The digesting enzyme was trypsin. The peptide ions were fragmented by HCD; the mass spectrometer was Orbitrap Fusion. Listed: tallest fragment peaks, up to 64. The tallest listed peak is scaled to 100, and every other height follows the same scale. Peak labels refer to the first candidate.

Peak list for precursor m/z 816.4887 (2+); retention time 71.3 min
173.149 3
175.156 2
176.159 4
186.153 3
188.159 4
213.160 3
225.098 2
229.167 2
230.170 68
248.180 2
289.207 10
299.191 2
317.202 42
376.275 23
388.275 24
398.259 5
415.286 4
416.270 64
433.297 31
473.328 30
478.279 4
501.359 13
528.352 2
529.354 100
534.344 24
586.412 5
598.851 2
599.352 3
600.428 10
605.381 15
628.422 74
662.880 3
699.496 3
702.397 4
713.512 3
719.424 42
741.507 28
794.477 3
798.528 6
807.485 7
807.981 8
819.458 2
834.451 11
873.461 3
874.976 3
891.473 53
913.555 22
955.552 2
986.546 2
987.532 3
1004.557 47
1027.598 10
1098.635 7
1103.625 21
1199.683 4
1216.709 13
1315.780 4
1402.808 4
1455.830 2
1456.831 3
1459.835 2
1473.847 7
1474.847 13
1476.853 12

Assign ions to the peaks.
213.160 int(VL); 230.170 tag ion; 289.207 a1; 317.202 b1; 376.275 y1; 388.275 a2; 398.259 b2-18; 415.286 y2-18; 416.270 b2; 433.297 y2; 501.359 a3; 529.354 b3; 534.344 y3; 600.428 a4; 605.381 y4; 628.422 b4; 702.397 y5-17; 713.512 a5; 719.424 y5; 741.507 b5; 798.528 b6; 807.485 precursor-18^2; 807.981 precursor-17^2; 834.451 y6; 873.461 y7-18; 891.473 y7; 913.555 b7; 986.546 y8-18; 987.532 y8-17; 1004.557 y8; 1027.598 b8; 1098.635 b9; 1103.625 y9; 1199.683 b10; 1216.709 y10; 1315.780 y11

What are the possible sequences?
(tmt)-SVLVLGDNATGK(tmt) - 99%

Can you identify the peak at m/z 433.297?
That's y2 at m/z 433.297, in other words the last 2 residues (GK), charge 1+.